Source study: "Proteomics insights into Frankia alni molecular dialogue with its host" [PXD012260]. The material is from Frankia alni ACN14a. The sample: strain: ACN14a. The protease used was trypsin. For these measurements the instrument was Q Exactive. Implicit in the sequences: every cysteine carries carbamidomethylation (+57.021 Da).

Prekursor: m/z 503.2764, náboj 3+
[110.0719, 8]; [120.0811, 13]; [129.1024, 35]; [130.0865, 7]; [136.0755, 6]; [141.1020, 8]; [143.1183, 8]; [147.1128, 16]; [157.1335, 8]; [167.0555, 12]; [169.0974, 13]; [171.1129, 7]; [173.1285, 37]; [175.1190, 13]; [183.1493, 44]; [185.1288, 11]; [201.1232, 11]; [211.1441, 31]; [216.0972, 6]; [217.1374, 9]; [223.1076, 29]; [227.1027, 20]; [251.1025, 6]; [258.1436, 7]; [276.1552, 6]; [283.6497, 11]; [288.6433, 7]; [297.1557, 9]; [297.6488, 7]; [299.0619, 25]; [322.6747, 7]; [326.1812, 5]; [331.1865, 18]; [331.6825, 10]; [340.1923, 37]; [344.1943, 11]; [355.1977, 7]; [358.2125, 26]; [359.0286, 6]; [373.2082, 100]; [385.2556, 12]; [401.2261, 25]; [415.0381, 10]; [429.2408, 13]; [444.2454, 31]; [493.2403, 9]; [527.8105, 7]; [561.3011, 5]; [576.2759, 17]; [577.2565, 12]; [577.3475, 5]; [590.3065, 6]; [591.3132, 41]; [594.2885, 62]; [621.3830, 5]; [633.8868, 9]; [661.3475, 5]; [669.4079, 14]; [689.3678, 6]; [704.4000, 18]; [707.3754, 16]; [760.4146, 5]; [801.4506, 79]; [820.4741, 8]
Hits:
1. SYKNTIPLFAPEK 0.99
Molecular formula: C71H110N16O20
Calculated monoisotopic mass: 1506.8082 Da
Error: -0.6 ppm
Share of listed intensity explained: 67%
Bond coverage: 10 of 12
Protein's organism: Frankia alni
Precursor neutral mass: 1506.807 Da
What each peak is:
ion	m/z
imm F	120.0811
y1-H2O	129.1024
y1-NH3	130.0865
imm Y	136.0755
int. AP-CO	141.1020
y1	147.1128
int. AP	169.0974
int. IP-CO	183.1493
int. IP	211.1441
int. NT	216.0972
a2	223.1076
int. PE	227.1027
b2	251.1025
y2-H2O	258.1436
y2	276.1552
b5-H2O²⁺	288.6433
b5²⁺	297.6488
int. KNT-H2O	326.1812
int. KNT	344.1943
y3-H2O	355.1977
int. PLF	358.2125
y3	373.2082
y7²⁺	401.2261
y4	444.2454
b4	493.2403
b5-H2O	576.2759
b5-NH3	577.2565
y5	591.3132
b5	594.2885
b6-H2O	689.3678
y6	704.4000
b6	707.3754
y7	801.4506